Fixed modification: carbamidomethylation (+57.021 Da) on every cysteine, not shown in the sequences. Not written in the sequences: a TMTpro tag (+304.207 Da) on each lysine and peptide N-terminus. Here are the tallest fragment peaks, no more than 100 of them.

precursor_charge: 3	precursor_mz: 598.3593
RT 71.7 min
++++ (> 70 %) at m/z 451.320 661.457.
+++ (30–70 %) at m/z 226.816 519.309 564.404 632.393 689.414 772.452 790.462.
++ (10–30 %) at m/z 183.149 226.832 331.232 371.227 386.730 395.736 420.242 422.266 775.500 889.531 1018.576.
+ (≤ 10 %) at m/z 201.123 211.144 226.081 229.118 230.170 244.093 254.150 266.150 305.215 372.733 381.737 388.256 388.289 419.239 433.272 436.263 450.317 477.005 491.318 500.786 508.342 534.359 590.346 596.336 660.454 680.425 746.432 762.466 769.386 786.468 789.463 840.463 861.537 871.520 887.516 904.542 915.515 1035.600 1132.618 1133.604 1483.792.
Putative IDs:
- DVLGTVENPIK, 99%
Theoretical neutral mass: 1792.0591 Da; Mass error: -1.7 ppm; Intensity explained: 76%; Cleavages seen: 10 of 10; Protein's organism: Bdellovibrio bacteriovorus; Observed mass: 1792.056 Da; Residues whose order the peaks leave open: none
Peak identities:
  451.320 y1
  564.404 y2
  661.457 y3
  331.232 y3++
  775.500 y4
  388.256 y4++
  904.542 y5
  420.242 b1
  519.309 b2
  632.393 b3
  689.414 b4
  790.462 b5
  889.531 b6
  1018.576 b7
  1132.618 b8
  887.516 y5-NH3
  772.452 b5-H2O
  871.520 b6-H2O
  491.318 a2
  762.466 a5
  861.537 a6
  183.149 int. PI-CO
  201.123 int. TV
  211.144 int. PI
  226.081 int. EN-H2O
  229.118 int. VE
  244.093 int. EN
  371.227 int. VLGT
  305.215 whole tag

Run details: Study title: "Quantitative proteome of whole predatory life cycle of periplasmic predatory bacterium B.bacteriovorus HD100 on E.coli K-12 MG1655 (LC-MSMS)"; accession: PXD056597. This one is from Bdellovibrio bacteriovorus HD100. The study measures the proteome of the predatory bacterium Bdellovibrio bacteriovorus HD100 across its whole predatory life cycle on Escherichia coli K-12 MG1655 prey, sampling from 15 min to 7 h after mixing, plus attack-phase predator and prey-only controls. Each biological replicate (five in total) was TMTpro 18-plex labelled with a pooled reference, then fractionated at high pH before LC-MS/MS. Sample details: strain: HD100 and K-12 MG1655; material: cell pellet; genotype: wild type; medium: Ca/HEPES buffer. The proteins had been digested by trypsin. Mass spectrometer: Orbitrap Fusion Lumos.